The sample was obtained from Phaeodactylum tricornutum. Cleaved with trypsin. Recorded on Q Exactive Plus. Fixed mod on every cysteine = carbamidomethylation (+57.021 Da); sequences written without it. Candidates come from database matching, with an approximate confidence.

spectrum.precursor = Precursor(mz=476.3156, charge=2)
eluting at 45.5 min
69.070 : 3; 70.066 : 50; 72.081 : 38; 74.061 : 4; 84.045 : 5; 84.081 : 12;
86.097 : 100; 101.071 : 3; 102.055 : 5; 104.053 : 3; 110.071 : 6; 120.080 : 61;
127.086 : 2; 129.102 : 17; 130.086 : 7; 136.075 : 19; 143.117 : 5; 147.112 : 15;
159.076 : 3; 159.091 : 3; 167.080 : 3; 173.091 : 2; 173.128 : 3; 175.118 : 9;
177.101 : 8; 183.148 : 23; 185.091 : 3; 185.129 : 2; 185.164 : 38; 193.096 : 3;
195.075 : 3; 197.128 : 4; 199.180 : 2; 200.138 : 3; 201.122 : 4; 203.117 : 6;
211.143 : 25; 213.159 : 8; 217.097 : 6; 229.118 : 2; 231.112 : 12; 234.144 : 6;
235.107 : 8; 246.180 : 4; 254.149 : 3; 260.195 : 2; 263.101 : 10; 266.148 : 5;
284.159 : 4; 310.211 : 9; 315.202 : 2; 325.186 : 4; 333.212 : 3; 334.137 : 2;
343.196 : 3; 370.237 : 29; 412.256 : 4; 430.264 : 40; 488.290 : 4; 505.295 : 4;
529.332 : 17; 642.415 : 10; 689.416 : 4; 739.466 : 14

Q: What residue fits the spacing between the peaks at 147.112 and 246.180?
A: gap=99.068; residue=valine (V); residue mass=99.068

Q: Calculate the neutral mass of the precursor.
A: (m/z − 1.00728) × 2 = 950.617 Da.

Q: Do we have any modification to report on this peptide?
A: No modifications to list.

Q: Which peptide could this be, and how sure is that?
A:
- VIPLVPSVK (prob. 0.99)

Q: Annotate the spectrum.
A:
* 147.112 = y1
* 246.180 = y2
* 333.212 = y3
* 430.264 = y4
* 529.332 = y5
* 642.415 = y6
* 739.466 = y7
* 370.237 = y7²⁺
* 213.159 = b2
* 310.211 = b3
* 129.102 = y1-H2O
* 130.086 = y1-NH3
* 315.202 = y3-H2O
* 412.256 = y4-H2O
* 185.164 = a2
* 167.080 = internal PS-H2O
* 183.148 = internal IP-CO
* 185.091 = internal PS
* 197.128 = internal VP
* 211.143 = internal IP
* 266.148 = internal VPS-H2O
* 284.159 = internal VPS
* 70.066 = imm(P)
* 72.081 = imm(V)
* 84.081 = imm(K-NH3)
* 86.097 = imm(L/I)

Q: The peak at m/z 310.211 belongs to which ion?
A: Peak at m/z 310.211, assigned b3: the first 3 residues (VIP), charge 1+.

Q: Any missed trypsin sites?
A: No missed sites.

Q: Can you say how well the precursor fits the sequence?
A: The error is +0.2 ppm, given a calculated m/z of 476.3155.